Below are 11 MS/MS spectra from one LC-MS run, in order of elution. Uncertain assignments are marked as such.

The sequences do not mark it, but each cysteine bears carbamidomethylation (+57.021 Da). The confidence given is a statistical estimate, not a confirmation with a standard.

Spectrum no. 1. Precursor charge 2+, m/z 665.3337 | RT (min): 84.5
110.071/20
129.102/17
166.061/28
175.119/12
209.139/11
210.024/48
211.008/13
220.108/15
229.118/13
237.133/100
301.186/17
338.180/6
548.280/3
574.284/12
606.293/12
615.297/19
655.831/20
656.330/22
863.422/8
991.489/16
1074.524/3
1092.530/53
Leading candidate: VHTQLSDEMIR via the M+1 peak
Estimated confidence: 0.99
Labelled peaks:
110.071/20 "immonium H"
129.102/17 "none"
166.061/28 "none"
175.119/12 "y1"
209.139/11 "a2"
210.024/48 "none"
211.008/13 "none"
220.108/15 "none"
229.118/13 "none"
237.133/100 "b2"
301.186/17 "none"
338.180/6 "b3"
548.280/3 "y4"
574.284/12 "none"
606.293/12 "y10-H2O^2"
615.297/19 "y10^2"
655.831/20 "prec-H2O^2"
656.330/22 "prec-NH3^2"
863.422/8 "y7"
991.489/16 "y8"
1074.524/3 "y9-H2O"
1092.530/53 "y9"

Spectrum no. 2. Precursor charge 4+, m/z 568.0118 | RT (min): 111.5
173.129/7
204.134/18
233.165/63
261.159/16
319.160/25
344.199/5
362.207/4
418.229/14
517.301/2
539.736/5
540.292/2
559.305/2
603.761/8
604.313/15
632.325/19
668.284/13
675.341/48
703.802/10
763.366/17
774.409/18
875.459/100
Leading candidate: AKYHGYDNEQEAVMDVVN(deam)GK via the M+1 peak
Estimated confidence: 0.80
Labelled peaks:
173.129/7 "none"
204.134/18 "y2"
233.165/63 "none"
261.159/16 "none"
319.160/25 "y3"
344.199/5 "none"
362.207/4 "none"
418.229/14 "y4"
517.301/2 "y5"
539.736/5 "b9^2"
540.292/2 "none"
559.305/2 "none"
603.761/8 "b10^2"
604.313/15 "none"
632.325/19 "y6"
668.284/13 "b11^2"
675.341/48 "none"
703.802/10 "b12^2"
763.366/17 "y7"
774.409/18 "none"
875.459/100 "none"

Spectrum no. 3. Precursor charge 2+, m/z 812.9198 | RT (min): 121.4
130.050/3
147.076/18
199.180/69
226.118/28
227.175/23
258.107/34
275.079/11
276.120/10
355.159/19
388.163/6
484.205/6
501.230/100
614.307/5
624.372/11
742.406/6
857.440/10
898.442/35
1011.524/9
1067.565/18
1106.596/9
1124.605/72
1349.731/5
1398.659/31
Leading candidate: IIGGCGPIDKLPQQ(deam)Q
Estimated confidence: 0.90
Close rivals: IIGGCGPIDKLPQ(deam)QQ (confidence 0.10)
Localization is not certain.
Labelled peaks (first sequence):
130.050/3 "y1-NH3"
147.076/18 "y1"
199.180/69 "a2"
226.118/28 "PQ internal"
227.175/23 "b2"
258.107/34 "y2-H2O"
275.079/11 "GGC internal"
276.120/10 "y2"
355.159/19 "PQQ(deam) internal"
388.163/6 "IGGC internal"
484.205/6 "y4-NH3"
501.230/100 "y4"
614.307/5 "y5"
624.372/11 "none"
742.406/6 "y6"
857.440/10 "y7"
898.442/35 "none"
1011.524/9 "b10"
1067.565/18 "y9"
1106.596/9 "b11-H2O"
1124.605/72 "b11"
1349.731/5 "b13"
1398.659/31 "y13"

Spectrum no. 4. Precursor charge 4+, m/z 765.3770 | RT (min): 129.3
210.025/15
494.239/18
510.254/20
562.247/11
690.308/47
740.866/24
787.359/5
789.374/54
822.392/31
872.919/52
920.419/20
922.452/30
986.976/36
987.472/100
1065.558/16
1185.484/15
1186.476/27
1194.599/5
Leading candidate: VTGSKVN(deam)GNEVEVTYTNAEGEQKITFDK
Estimated confidence: 0.80
Close rivals: VTGSKVNGN(deam)EVEVTYTNAEGEQKITFDK (confidence 0.10)
Labelled peaks (first sequence):
210.025/15 "none"
494.239/18 "b10^2"
510.254/20 "y4"
562.247/11 "none"
690.308/47 "none"
740.866/24 "y13^2"
787.359/5 "none"
789.374/54 "none"
822.392/31 "y14^2"
872.919/52 "y15^2"
920.419/20 "none"
922.452/30 "y16^2"
986.976/36 "y17^2"
987.472/100 "b10"
1065.558/16 "y9"
1185.484/15 "none"
1186.476/27 "none"
1194.599/5 "y10"

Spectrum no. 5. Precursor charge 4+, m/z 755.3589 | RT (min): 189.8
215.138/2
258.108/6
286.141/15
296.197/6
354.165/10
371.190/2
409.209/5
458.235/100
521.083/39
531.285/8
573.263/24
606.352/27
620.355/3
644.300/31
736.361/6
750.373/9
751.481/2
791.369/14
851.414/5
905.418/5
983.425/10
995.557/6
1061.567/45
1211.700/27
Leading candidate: QELMVGVDKTVDHMKEEAANFADPADR via the M+2 peak
Estimated confidence: 0.90
Labelled peaks:
215.138/2 "none"
258.108/6 "b2"
286.141/15 "none"
296.197/6 "none"
354.165/10 "b3-NH3"
371.190/2 "b3"
409.209/5 "none"
458.235/100 "y4"
521.083/39 "none"
531.285/8 "none"
573.263/24 "y5"
606.352/27 "none"
620.355/3 "none"
644.300/31 "y6"
736.361/6 "none"
750.373/9 "none"
751.481/2 "none"
791.369/14 "y7"
851.414/5 "none"
905.418/5 "y8"
983.425/10 "none"
995.557/6 "none"
1061.567/45 "none"
1211.700/27 "none"

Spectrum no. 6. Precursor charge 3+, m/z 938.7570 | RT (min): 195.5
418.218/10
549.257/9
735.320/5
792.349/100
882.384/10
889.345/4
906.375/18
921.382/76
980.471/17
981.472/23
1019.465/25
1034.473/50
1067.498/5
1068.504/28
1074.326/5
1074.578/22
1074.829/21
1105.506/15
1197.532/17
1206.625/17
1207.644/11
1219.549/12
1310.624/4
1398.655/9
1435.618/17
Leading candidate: QGADFGQM(ox)AIANSASENALEGGEMGWR via the M+1 peak
Estimated confidence: 0.80
Close rivals: QGADFGQM(ox)AIAN(deam)SASENALEGGEMGWR (confidence 0.05)
Either deamidation, or the instrument picked a heavier isotope.
Labelled peaks (first sequence):
418.218/10 "y3"
549.257/9 "y4"
735.320/5 "y6"
792.349/100 "y7"
882.384/10 "none"
889.345/4 "none"
906.375/18 "none"
921.382/76 "y8"
980.471/17 "none"
981.472/23 "none"
1019.465/25 "none"
1034.473/50 "y9"
1067.498/5 "none"
1068.504/28 "none"
1074.326/5 "none"
1074.578/22 "none"
1074.829/21 "none"
1105.506/15 "y10"
1197.532/17 "none"
1206.625/17 "none"
1207.644/11 "none"
1219.549/12 "y11"
1310.624/4 "none"
1398.655/9 "none"
1435.618/17 "y13"

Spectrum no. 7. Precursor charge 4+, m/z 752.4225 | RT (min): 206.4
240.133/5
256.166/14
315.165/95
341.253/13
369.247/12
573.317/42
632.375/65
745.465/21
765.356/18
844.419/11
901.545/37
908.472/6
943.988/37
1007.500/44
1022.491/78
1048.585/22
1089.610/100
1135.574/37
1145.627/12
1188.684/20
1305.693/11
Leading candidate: IAELEGLIALGDKIPVNNPPNPIHTEIK via the M+1 peak
Estimated confidence: 0.55
Labelled peaks:
240.133/5 "none"
256.166/14 "none"
315.165/95 "none"
341.253/13 "none"
369.247/12 "none"
573.317/42 "y10^2"
632.375/65 "none"
745.465/21 "none"
765.356/18 "none"
844.419/11 "none"
901.545/37 "none"
908.472/6 "none"
943.988/37 "none"
1007.500/44 "none"
1022.491/78 "none"
1048.585/22 "y9"
1089.610/100 "none"
1135.574/37 "none"
1145.627/12 "y10"
1188.684/20 "y22-NH3^2"
1305.693/11 "none"

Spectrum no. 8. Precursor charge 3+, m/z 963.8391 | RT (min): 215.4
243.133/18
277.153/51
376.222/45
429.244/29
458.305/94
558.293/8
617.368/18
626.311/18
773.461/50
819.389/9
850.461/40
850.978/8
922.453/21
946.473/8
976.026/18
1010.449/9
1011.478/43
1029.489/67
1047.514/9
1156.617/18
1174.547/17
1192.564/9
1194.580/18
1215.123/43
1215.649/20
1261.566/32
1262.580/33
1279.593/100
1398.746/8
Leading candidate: YLVLQGVSPAQLELVSYGEERPVATGN
Estimated confidence: 0.90
Labelled peaks:
243.133/18 "LE internal"
277.153/51 "b2"
376.222/45 "b3"
429.244/29 "none"
458.305/94 "none"
558.293/8 "y6"
617.368/18 "b5"
626.311/18 "none"
773.461/50 "b7"
819.389/9 "none"
850.461/40 "none"
850.978/8 "none"
922.453/21 "y17-H2O^2"
946.473/8 "none"
976.026/18 "none"
1010.449/9 "none"
1011.478/43 "y10-H2O"
1029.489/67 "y10"
1047.514/9 "none"
1156.617/18 "b11"
1174.547/17 "y11-H2O"
1192.564/9 "y11"
1194.580/18 "none"
1215.123/43 "b22^2"
1215.649/20 "none"
1261.566/32 "y12-H2O"
1262.580/33 "y12-NH3"
1279.593/100 "y12"
1398.746/8 "b13"

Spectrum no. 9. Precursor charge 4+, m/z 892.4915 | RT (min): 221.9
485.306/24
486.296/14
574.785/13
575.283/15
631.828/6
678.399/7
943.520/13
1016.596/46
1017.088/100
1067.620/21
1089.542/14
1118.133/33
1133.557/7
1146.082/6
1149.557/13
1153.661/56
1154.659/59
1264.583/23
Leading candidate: QVGDHLAELGQLATTPEANIIKLPN(deam)ISASVPQLK
Estimated confidence: 0.15
Close rivals: QVGDHLAELGQLATTPEAN(deam)IIKLPNISASVPQLK (confidence 0.15); QVGDHLAELGQLATTPEANIIKLPNISASVPQ(deam)LK (confidence 0.05); QVGDHLAELGQ(deam)LATTPEANIIKLPNISASVPQLK (confidence 0.05)
Localization is not certain.
Labelled peaks (first sequence):
485.306/24 "y4"
486.296/14 "none"
574.785/13 "b11^2"
575.283/15 "b11^2+i"
631.828/6 "none"
678.399/7 "y19^3"
943.520/13 "none"
1016.596/46 "none"
1017.088/100 "y19^2"
1067.620/21 "y20^2"
1089.542/14 "none"
1118.133/33 "y21^2"
1133.557/7 "none"
1146.082/6 "none"
1149.557/13 "none"
1153.661/56 "y22^2"
1154.659/59 "y11"
1264.583/23 "none"

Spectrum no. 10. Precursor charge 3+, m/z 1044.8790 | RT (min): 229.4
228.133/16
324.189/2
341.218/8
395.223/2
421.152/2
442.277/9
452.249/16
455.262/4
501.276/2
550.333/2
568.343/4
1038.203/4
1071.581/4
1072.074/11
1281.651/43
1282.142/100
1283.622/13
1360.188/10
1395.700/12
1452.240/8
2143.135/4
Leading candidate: QVIAGVPCYPLLSDKAEWQAFSLN(deam)PGLR via the M+2 peak
Estimated confidence: 0.55
Labelled peaks:
228.133/16 "b2"
324.189/2 "b3-NH3"
341.218/8 "b3"
395.223/2 "b4-NH3"
421.152/2 "PCY internal"
442.277/9 "y4"
452.249/16 "b5-NH3"
455.262/4 "none"
501.276/2 "none"
550.333/2 "b6-H2O"
568.343/4 "b6"
1038.203/4 "prec-H2O^3"
1071.581/4 "none"
1072.074/11 "y19^2"
1281.651/43 "none"
1282.142/100 "y22^2"
1283.622/13 "none"
1360.188/10 "y24^2"
1395.700/12 "y25^2"
1452.240/8 "y26^2"
2143.135/4 "y19"

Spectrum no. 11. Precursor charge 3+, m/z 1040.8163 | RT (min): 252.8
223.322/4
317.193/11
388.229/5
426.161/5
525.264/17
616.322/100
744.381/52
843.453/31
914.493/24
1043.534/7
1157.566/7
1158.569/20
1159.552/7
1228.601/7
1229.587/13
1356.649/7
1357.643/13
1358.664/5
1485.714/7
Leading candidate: YFDNANEFSLYSAIQQADQ(deam)AVQPMAAAR
Estimated confidence: 0.85
Labelled peaks:
223.322/4 "none"
317.193/11 "y3"
388.229/5 "y4"
426.161/5 "b3"
525.264/17 "none"
616.322/100 "y6"
744.381/52 "y7"
843.453/31 "y8"
914.493/24 "y9"
1043.534/7 "y10"
1157.566/7 "none"
1158.569/20 "y11"
1159.552/7 "none"
1228.601/7 "none"
1229.587/13 "y12"
1356.649/7 "none"
1357.643/13 "y13"
1358.664/5 "none"
1485.714/7 "y14"

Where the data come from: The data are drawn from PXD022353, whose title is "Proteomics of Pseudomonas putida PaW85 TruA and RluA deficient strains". Taxon: Pseudomonas putida KT2440. Sample details: strain: PaW85 (KT2440 isogenic); material: whole cells; genotype: rluA deletion; medium: M9 glucose + casamino acids; time: mid-log phase. Digestion protease: trypsin. Measurements were performed with LTQ Orbitrap XL as the instrument.